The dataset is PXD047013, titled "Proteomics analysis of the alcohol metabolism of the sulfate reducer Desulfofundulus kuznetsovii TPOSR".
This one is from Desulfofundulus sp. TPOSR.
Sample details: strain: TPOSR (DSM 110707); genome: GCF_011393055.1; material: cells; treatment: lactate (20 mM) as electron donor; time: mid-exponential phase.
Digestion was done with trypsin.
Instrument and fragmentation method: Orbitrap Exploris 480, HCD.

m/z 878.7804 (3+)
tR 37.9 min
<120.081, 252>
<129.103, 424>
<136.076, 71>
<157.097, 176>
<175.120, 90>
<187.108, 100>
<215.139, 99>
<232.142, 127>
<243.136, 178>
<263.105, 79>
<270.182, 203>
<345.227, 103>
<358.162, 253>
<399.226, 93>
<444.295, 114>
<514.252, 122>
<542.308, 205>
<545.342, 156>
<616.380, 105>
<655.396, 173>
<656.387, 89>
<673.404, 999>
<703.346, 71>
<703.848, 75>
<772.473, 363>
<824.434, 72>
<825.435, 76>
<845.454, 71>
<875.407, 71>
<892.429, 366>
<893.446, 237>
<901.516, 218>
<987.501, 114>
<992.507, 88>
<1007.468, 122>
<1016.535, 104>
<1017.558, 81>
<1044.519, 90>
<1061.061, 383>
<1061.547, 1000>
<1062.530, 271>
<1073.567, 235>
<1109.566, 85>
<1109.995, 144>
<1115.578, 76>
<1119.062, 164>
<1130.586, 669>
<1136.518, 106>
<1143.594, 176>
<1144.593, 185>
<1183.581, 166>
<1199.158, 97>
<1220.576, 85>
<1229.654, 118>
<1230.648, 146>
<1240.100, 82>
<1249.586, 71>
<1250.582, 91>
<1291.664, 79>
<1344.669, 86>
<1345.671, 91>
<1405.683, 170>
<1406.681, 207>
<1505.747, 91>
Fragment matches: y_1 175.12, y_2 232.14, y_3 345.23, y_4 444.30, y_5 545.34, y_6 616.38, y_7 673.40, y_8 772.47, y_9 901.52, y_10 1016.54, y_11 1073.57, y_12 1130.59, y_13 1229.65, y_14 1344.67, b_2 157.10, b_3 270.18, b_4 399.23, b_5 514.25, b_8 824.43, b_9 987.50, b_10 1044.52, b_11 1143.59, b_13 1405.68, b_13^2+ 703.35, y_7-H2O 655.40, y_22-H2O^2+ 1109.57, a_2 129.10, internal LE-CO 215.14, internal LE 243.14, internal FD 263.11, internal LED 358.16, Imm-F 120.08, Imm-Y 136.08, b_13^2+ isotope 703.85, b_8 isotope 825.44, b_11 isotope 1144.59, y_13 isotope 1230.65, y_14 isotope 1345.67, b_13 isotope 1406.68
Putative peptide: GVLEDPGRYGVFDVGGDEVGATVLGR
How sure: 0.99
Modified residues: none | Chemical formula: C115H180N32O39 | Precursor error: +4.1 ppm | Backbone bonds with an ion: 22 of 25 | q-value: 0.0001 | Source protein: CobQ/CobB/MinD/ParA nucleotide binding domain-containing protein (SAMN02745219_02228, A0A1M6I797) | Location: 86-111 | Neutral mass: 2633.319 Da